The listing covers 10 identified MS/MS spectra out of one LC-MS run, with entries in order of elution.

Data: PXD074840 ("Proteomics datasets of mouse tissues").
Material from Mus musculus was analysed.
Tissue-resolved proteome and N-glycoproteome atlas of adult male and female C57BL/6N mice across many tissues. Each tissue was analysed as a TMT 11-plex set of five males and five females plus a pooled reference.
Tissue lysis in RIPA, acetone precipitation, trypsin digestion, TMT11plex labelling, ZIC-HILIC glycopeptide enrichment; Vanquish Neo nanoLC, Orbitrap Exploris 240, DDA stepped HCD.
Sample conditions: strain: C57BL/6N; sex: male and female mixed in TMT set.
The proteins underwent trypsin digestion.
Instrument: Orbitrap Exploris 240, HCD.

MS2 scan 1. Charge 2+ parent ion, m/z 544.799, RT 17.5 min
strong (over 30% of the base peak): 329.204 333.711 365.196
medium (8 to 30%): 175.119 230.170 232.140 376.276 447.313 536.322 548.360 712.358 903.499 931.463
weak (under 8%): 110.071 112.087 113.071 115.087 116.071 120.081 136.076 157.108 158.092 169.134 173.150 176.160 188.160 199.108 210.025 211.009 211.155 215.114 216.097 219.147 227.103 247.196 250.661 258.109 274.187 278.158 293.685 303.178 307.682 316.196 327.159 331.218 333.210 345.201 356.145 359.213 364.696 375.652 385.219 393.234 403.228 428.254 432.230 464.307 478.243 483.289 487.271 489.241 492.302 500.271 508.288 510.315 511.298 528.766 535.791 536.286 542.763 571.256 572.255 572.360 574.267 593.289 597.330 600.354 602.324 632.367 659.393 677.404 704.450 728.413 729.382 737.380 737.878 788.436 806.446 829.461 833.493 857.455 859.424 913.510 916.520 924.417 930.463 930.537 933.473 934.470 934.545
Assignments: {"230.170": "tag ion", "175.119": "y1", "232.140": "y2", "487.271": "b2", "112.087": "imm R-NH3", "600.354": "b3", "158.092": "y1-NH3", "728.413": "b4", "857.455": "b5", "359.213": "b1", "157.108": "y1-H2O", "572.360": "a3", "331.218": "a1", "215.114": "y2-NH3", "535.791": "p-H2O(2+)", "536.286": "p-NH3(2+)", "829.461": "a5", "602.324": "y5", "489.241": "y4"}
Putative peptide: (+229.16)-EQIQEGR, 0.90
PTMs: a TMT 6/10/11-plex tag on the N-terminus; Theoretical neutral mass: 1087.5825 Da; Measured neutral mass: 1087.583 Da

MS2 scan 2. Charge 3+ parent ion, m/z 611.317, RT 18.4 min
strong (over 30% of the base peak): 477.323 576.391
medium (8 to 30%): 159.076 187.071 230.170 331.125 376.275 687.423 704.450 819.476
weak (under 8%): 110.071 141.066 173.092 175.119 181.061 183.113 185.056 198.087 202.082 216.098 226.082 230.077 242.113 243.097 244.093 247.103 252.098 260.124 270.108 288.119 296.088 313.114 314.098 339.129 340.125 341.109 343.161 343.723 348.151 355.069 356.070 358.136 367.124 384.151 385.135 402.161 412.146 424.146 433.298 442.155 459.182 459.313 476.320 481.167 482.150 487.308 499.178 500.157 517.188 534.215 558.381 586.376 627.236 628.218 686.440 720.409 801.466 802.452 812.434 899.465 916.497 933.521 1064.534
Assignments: {"477.323": "y2", "376.275": "y1", "230.170": "tag ion", "110.071": "imm H", "459.313": "y2-H2O", "720.409": "y4"}
Putative peptide: (+229.16)-TQEQC(+57.02)VHNETK(+229.16), 0.85
PTMs: a TMT 6/10/11-plex tag on the N-terminus, carbamidomethylation on C5 and a TMT 6/10/11-plex tag on K11; Theoretical neutral mass: 1830.9300 Da; Measured neutral mass: 1830.929 Da

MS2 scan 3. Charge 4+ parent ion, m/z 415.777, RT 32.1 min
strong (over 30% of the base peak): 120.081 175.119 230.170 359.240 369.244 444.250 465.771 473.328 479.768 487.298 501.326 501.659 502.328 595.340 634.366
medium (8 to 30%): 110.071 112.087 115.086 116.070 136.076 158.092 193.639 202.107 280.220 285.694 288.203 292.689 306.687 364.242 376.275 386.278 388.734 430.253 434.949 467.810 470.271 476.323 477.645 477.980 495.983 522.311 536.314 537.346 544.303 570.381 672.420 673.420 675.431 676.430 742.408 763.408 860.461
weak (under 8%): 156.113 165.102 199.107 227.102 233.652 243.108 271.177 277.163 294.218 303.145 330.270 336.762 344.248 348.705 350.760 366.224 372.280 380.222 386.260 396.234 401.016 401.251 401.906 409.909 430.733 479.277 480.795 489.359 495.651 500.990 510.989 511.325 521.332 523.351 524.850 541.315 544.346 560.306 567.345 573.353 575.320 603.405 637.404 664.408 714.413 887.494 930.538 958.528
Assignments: {"230.170": "tag ion", "473.328": "y2", "386.278": "b3(2+)", "376.275": "y1", "136.076": "imm Y", "570.381": "y3", "112.087": "imm R-NH3", "285.694": "y3(2+)", "467.810": "b4(2+)", "364.242": "b5(3+)", "294.218": "b1(2+)", "350.760": "b2(2+)", "480.795": "y6(2+)"}
Putative peptide: (+229.16)-K(+229.16)LAYRPPK(+229.16), 0.90
PTMs: a TMT 6/10/11-plex tag on the N-terminus, a TMT 6/10/11-plex tag on K1 and a TMT 6/10/11-plex tag on K8; Theoretical neutral mass: 1659.0804 Da; Measured neutral mass: 1659.079 Da
Likely co-fragmented peptide: (+229.16)-RPEFQALR (3+, m/z 415.91): y1 175.119, y2 288.203, y3 359.240, y4 487.298, y5 634.366, y6 763.408, y7 860.461, b5 887.494, b6 958.528

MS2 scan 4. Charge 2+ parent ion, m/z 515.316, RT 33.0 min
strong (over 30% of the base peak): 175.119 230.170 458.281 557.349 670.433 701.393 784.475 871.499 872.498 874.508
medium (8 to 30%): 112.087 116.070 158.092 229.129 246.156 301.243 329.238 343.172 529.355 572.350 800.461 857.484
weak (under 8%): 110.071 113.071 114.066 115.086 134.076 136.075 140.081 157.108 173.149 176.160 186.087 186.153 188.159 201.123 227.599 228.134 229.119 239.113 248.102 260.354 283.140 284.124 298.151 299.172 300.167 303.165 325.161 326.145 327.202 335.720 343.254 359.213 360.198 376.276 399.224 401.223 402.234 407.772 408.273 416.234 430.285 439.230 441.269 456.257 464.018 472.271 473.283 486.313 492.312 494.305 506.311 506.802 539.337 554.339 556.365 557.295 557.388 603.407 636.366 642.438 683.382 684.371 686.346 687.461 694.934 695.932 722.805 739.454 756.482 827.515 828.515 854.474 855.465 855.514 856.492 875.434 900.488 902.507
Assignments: {"557.349": "b3", "175.119": "y1", "230.170": "tag ion", "670.433": "b4", "458.281": "b2", "701.393": "y6", "784.475": "b5", "572.350": "y5", "158.092": "y1-NH3", "329.238": "b1", "301.243": "a1", "343.172": "y3-NH3", "529.355": "a3", "229.129": "y2-NH3", "112.087": "imm R-NH3", "246.156": "y2", "855.514": "b6", "456.257": "y4-NH3", "360.198": "y3", "473.283": "y4", "186.087": "internal NA", "506.802": "p-NH3(2+)", "228.134": "internal IN", "756.482": "a5", "430.285": "a2", "506.311": "p-H2O(2+)", "642.438": "a4", "539.337": "b3-H2O", "157.108": "y1-H2O", "229.119": "internal EV", "201.123": "internal EV-CO", "327.202": "internal VIN", "683.382": "y6-H2O", "828.515": "a6+i", "827.515": "a6", "684.371": "y6-NH3", "299.172": "internal INA"}
Putative peptide: (+229.16)-VEVINAR, 0.99
PTMs: a TMT 6/10/11-plex tag on the N-terminus; Theoretical neutral mass: 1028.6181 Da; Measured neutral mass: 1028.617 Da

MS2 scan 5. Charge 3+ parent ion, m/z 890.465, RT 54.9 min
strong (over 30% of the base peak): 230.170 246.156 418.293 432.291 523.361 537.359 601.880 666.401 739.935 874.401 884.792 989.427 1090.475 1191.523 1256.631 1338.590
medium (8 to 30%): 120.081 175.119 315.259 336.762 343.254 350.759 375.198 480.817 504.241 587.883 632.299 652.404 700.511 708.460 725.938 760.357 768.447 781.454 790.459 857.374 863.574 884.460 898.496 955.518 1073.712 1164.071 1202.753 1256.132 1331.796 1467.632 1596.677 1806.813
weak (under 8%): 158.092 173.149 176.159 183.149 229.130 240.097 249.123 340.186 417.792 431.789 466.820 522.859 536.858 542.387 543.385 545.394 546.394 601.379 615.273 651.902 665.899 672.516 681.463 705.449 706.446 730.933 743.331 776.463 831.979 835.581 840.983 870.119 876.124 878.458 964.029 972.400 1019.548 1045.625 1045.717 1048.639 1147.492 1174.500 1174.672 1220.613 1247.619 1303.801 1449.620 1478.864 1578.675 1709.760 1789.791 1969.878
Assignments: {"666.401": "b7(2+)", "601.880": "b6(2+)", "874.401": "y7", "432.291": "b3(2+)", "537.359": "b5(2+)", "1191.523": "y10", "230.170": "tag ion", "1090.475": "y9", "739.935": "b8(2+)", "884.792": "p-NH3(3+)", "1338.590": "y11", "246.156": "y2", "989.427": "y8", "350.759": "b2(2+)", "175.119": "y1", "898.496": "b11(2+)", "863.574": "b3", "790.459": "b9(2+)", "1467.632": "y12", "1806.813": "y15", "1596.677": "y13", "700.511": "b2", "781.454": "b9-H2O(2+)", "375.198": "y3", "120.081": "imm F", "343.254": "b1", "632.299": "y5", "884.460": "p-H2O(3+)", "1331.796": "b7", "760.357": "y6", "504.241": "y4", "1202.753": "b6", "955.518": "b12(2+)", "857.374": "y7-NH3", "1164.071": "y17(2+)", "1073.712": "b5", "480.817": "b4(2+)", "315.259": "a1", "835.581": "a3", "1019.548": "b13(2+)", "1709.760": "y14", "1449.620": "y12-H2O", "831.979": "b10-H2O(2+)", "1478.864": "b8", "158.092": "y1-NH3", "1045.717": "a5", "1578.675": "y13-H2O", "1969.878": "y16", "1174.500": "y10-NH3", "730.933": "b8-H2O(2+)", "229.130": "y2-NH3", "743.331": "y6-NH3", "672.516": "a2", "615.273": "y5-NH3", "840.983": "b10(2+)", "1303.801": "a7", "249.123": "internal FT", "340.186": "internal PLE", "1789.791": "y15-NH3", "972.400": "y8-NH3"}
Putative peptide: (+229.16)-LK(+229.16)YPLEEFTTDNQQEEAR, 0.99
PTMs: a TMT 6/10/11-plex tag on the N-terminus and a TMT 6/10/11-plex tag on K2; Theoretical neutral mass: 2668.3750 Da; Measured neutral mass: 2668.373 Da

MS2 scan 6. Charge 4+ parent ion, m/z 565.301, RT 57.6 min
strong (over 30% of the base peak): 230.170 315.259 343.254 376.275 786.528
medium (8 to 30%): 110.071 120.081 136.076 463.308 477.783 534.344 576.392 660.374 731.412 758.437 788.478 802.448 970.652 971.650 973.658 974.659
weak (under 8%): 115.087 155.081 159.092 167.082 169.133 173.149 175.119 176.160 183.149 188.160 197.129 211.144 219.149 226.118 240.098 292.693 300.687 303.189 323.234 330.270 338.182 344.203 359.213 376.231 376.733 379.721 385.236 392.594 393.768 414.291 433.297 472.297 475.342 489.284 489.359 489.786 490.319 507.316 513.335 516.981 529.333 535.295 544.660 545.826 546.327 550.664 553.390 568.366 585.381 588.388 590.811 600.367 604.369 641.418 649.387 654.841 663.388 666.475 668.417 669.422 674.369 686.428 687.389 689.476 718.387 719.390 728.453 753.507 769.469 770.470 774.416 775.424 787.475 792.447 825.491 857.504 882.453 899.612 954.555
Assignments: {"343.254": "b1", "230.170": "tag ion", "315.259": "a1", "376.275": "y1", "802.448": "b5", "731.412": "b4", "660.374": "b3", "110.071": "imm H", "477.783": "y7(2+)", "758.437": "y5", "529.333": "b2", "513.335": "y2", "600.367": "y3", "379.721": "y5(2+)", "954.555": "y7", "654.841": "y10-NH3(2+)", "159.092": "imm W", "857.504": "y6", "535.295": "y8(2+)", "300.687": "y3(2+)", "590.811": "y9-NH3(2+)", "344.203": "y4(2+)"}
Putative peptide: (+229.16)-LWMAAMQQDPVASSHK(+229.16), 0.99
PTMs: a TMT 6/10/11-plex tag on the N-terminus and a TMT 6/10/11-plex tag on K16; Theoretical neutral mass: 2257.1753 Da; Measured neutral mass: 2257.175 Da
Likely co-fragmented peptide: (+229.16)-ELLTTLQEASK(+229.16) (3+, m/z 564.34): y2 463.308, b2 472.297, y3 534.344, b3 585.381, y4 663.388, b4 686.428, b5 787.475

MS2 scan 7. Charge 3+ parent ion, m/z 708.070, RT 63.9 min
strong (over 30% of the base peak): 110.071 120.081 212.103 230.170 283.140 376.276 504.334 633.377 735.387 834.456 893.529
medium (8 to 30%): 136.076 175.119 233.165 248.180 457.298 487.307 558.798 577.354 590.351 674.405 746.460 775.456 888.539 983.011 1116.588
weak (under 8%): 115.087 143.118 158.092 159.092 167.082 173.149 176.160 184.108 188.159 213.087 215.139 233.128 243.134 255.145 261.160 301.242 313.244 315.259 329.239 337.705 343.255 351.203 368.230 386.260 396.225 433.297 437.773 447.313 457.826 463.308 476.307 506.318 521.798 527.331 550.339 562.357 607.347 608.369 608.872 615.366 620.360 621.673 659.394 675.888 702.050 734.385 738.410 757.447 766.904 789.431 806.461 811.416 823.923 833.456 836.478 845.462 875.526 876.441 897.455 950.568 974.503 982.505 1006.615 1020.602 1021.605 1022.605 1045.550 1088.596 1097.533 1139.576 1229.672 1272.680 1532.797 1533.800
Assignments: {"735.387": "b5", "834.456": "b6", "230.170": "tag ion", "212.103": "internal PN", "120.081": "imm F", "376.276": "y1", "893.529": "y5", "283.140": "internal PNA", "633.377": "y3", "504.334": "y2", "746.460": "y4", "136.076": "imm Y", "1116.588": "b9", "233.165": "internal IF-CO", "457.298": "b3", "487.307": "y2-NH3", "386.260": "b2", "615.366": "y3-H2O", "806.461": "a6", "620.360": "b4", "1045.550": "b8", "261.160": "internal IF", "1006.615": "y6", "184.108": "internal PN-CO", "833.456": "y12(2+)", "396.225": "internal PNAI", "1229.672": "b10", "243.134": "internal LE", "215.139": "internal LE-CO", "875.526": "y5-H2O", "1088.596": "a9"}
Putative peptide: (+229.16)-GVAYDVPNAIFLEQK(+229.16), 0.98
PTMs: a TMT 6/10/11-plex tag on the N-terminus and a TMT 6/10/11-plex tag on K15; Theoretical neutral mass: 2121.1876 Da; Measured neutral mass: 2121.188 Da

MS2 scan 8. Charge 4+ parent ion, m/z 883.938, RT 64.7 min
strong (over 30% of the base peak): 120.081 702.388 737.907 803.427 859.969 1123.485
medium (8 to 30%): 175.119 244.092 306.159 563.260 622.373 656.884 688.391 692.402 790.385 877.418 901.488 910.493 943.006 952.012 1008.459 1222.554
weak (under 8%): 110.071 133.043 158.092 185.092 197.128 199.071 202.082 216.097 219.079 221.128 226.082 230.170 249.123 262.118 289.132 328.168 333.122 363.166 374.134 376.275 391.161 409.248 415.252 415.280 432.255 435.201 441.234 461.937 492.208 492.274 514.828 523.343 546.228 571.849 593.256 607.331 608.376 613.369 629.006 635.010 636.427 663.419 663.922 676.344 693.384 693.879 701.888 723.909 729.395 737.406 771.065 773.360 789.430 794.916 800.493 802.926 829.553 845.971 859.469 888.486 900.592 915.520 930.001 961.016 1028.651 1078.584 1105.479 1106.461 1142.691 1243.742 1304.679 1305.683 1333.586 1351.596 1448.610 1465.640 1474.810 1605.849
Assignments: {"737.907": "b9(2+)", "803.427": "b10(2+)", "1123.485": "y9", "702.388": "b8(2+)", "120.081": "imm F", "859.969": "b11(2+)", "877.418": "y7", "1008.459": "y8", "1222.554": "y10", "901.488": "b12-H2O(2+)", "563.260": "y4", "622.373": "b7(2+)", "306.159": "y2", "175.119": "y1", "790.385": "y6", "952.012": "b13-H2O(2+)", "910.493": "b12(2+)", "244.092": "internal NE", "571.849": "b6(2+)", "676.344": "y5", "1465.640": "y12", "435.201": "y3", "1351.596": "y11", "262.118": "internal FN", "221.128": "internal TF-CO", "226.082": "internal NE-H2O", "514.828": "b5(2+)", "230.170": "tag ion", "391.161": "internal FNE", "1106.461": "y9-NH3", "729.395": "b9-NH3(2+)", "1474.810": "b9", "613.369": "b7-H2O(2+)", "216.097": "internal NT", "794.916": "b10-NH3(2+)", "693.879": "b8-NH3(2+)", "1605.849": "b10", "1142.691": "b6", "249.123": "internal TF", "219.079": "internal MS", "1028.651": "b5", "1105.479": "y9-H2O", "415.280": "b3(2+)", "363.166": "internal TFN", "133.043": "imm C(cam)", "333.122": "internal TC(+57.02)A", "693.384": "b8-H2O(2+)", "773.360": "y6-NH3", "1333.586": "y11-H2O", "1448.610": "y12-NH3", "492.208": "internal TFNE", "1243.742": "b7", "158.092": "y1-NH3", "961.016": "b13(2+)", "202.082": "internal SN", "900.592": "b4", "829.553": "b3", "289.132": "y2-NH3", "546.228": "y4-NH3"}
Putative peptide: (+229.16)-LK(+229.16)EAQNTC(+57.02)AMLTTFNEVDMSNIQEMR, 0.99
PTMs: a TMT 6/10/11-plex tag on the N-terminus, a TMT 6/10/11-plex tag on K2 and carbamidomethylation on C8; Theoretical neutral mass: 3531.7236 Da; Measured neutral mass: 3531.723 Da

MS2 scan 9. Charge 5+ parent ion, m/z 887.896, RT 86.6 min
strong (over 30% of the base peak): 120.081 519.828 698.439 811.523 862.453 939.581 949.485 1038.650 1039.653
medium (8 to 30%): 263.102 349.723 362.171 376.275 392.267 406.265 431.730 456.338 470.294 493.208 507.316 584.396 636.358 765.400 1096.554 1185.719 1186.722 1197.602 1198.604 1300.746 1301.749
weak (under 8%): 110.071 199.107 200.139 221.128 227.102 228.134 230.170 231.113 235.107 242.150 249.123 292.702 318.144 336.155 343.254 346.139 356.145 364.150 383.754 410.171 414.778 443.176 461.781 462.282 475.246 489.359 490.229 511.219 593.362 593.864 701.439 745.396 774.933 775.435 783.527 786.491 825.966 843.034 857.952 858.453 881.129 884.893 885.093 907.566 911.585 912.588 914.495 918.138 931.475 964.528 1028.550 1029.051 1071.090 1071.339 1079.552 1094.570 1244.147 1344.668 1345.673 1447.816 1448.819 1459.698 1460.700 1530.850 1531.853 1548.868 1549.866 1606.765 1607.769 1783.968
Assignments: {"376.275": "y1", "230.170": "tag ion", "858.453": "b14(2+)+i", "701.439": "y4", "745.396": "b12(2+)", "1029.051": "b17(2+)+i", "857.952": "b14(2+)", "843.034": "y11(2+)", "489.359": "y2", "786.491": "y10(2+)", "110.071": "imm H", "914.495": "b15(2+)", "1028.550": "b17(2+)"}
Putative peptide: (+229.16)-GSIMLDREASSLPQLVEMIADHQIETGLLK(+229.16)PDLK(+229.16), 0.90
PTMs: a TMT 6/10/11-plex tag on the N-terminus, a TMT 6/10/11-plex tag on K30 and a TMT 6/10/11-plex tag on K34; Theoretical neutral mass: 4434.4475 Da; Measured neutral mass: 4434.444 Da

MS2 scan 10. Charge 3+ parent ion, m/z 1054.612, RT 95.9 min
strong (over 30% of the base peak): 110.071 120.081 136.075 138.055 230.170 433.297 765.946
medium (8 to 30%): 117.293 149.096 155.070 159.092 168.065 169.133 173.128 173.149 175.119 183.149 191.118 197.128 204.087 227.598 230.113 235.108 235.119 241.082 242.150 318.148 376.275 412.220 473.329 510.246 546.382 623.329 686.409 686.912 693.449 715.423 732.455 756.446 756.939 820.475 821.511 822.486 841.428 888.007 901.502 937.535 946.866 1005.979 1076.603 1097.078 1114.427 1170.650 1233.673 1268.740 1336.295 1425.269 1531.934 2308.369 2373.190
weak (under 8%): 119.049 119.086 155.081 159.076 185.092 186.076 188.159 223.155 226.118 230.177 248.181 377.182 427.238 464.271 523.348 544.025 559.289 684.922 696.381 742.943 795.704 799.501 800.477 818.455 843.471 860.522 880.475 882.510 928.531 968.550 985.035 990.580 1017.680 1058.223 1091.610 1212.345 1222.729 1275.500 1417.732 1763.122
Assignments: {"230.170": "tag ion", "120.081": "imm F", "136.075": "imm Y", "765.946": "b10(2+)", "376.275": "y1", "822.486": "b11(2+)", "756.939": "b10-H2O(2+)", "686.912": "b8(2+)", "937.535": "b13(2+)", "686.409": "y3", "715.423": "b9(2+)", "888.007": "b12(2+)", "1076.603": "y6", "928.531": "b13-H2O(2+)", "377.182": "internal VNY", "799.501": "y4", "523.348": "y2"}
Putative peptide: (+229.16)-K(+229.16)LISELDDGTLMVLVNYIYFK(+229.16), 0.99
PTMs: a TMT 6/10/11-plex tag on the N-terminus, a TMT 6/10/11-plex tag on K1 and a TMT 6/10/11-plex tag on K21; Theoretical neutral mass: 3160.8066 Da; Measured neutral mass: 3160.814 Da